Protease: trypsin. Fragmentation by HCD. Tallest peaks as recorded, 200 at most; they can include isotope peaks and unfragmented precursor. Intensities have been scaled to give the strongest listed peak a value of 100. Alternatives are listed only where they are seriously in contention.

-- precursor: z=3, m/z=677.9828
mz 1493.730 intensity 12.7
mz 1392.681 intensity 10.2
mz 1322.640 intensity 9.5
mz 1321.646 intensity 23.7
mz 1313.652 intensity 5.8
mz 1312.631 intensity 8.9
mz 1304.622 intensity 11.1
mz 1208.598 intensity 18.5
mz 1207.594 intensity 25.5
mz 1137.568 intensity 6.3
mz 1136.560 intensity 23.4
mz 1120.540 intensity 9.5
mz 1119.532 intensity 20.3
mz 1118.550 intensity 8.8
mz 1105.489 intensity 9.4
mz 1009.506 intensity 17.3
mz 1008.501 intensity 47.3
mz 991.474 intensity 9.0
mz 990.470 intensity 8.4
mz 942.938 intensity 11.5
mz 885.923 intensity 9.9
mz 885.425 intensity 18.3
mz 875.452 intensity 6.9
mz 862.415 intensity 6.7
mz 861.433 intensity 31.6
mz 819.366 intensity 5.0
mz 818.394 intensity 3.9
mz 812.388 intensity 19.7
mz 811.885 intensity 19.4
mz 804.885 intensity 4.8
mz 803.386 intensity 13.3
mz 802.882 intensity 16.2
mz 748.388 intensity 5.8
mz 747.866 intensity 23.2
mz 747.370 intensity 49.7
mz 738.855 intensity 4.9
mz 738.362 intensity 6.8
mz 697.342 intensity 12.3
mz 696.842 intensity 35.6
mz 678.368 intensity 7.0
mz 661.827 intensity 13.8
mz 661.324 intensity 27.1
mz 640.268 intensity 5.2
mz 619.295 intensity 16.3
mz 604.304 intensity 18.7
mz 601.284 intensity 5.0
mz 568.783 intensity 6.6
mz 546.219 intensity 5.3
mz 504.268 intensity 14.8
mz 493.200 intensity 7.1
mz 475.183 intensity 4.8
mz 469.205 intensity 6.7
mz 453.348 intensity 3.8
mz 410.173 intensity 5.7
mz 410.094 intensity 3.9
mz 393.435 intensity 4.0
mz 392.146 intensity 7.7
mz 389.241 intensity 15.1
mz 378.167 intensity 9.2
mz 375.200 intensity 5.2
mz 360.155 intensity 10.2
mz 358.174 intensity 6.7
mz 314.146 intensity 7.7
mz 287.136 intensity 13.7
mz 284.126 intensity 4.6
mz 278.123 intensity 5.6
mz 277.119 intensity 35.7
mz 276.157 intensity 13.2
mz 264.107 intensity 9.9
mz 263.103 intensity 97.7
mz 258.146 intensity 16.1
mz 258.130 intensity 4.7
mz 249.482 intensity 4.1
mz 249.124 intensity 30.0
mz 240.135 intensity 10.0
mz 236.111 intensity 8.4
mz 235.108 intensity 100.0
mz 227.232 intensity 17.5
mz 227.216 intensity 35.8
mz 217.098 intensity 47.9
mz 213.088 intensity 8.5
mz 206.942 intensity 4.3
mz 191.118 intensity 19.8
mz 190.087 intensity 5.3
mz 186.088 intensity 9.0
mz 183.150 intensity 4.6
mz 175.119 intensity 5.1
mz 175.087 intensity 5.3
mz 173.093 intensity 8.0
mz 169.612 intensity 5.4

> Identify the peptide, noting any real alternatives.
FDFETANAQFNKDDLEK (99%)

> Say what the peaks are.
a2 235.108, b2 263.103, y13++ 747.370, y8 1008.501, int(FE) 277.119, y12++ 696.842, y7 861.433, int(FE-CO) 249.124, y11++ 661.324, y10 1207.594, y11 1321.646, y9 1136.560, y13++ isotope 747.866, y9-NH3 1119.532, y14++ isotope 812.388, y14++ 811.885, y10++ 604.304, y10 isotope 1208.598, y15++ 885.425, y8 isotope 1009.506, y5 619.295, y14-H2O++ 802.882, y2-H2O 258.146, y3 389.241, y4 504.268, y11++ isotope 661.827, int(TAN) 287.136, y14-H2O++ isotope 803.386, y2 276.157, y13 1493.730, y12++ isotope 697.342, y16++ 942.938, y11-NH3 1304.622, int(FET-H2O) 360.155, y12 1392.681, y15++ isotope 885.923, b2 isotope 264.107, y9-NH3 isotope 1120.540, y11 isotope 1322.640, int(FET) 378.167, int(AN) 186.088, y8-NH3 991.474, y9-H2O 1118.550, a2 isotope 236.111, int(TA) 173.093, int(DFE) 392.146, int(NAQ) 314.146, y13-H2O++ 738.362, int(NKD) 358.174, y9++ 568.783, y9 isotope 1137.568, b3 410.173, int(FE) isotope 278.123, b5 640.268, y5-H2O 601.284

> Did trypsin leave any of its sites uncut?
1 (after K12).

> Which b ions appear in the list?
b2, b3 and b5.

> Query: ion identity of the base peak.
Ion a2 is the peak at m/z 235.108: the first 2 residues (FD), charge 1+, minus CO.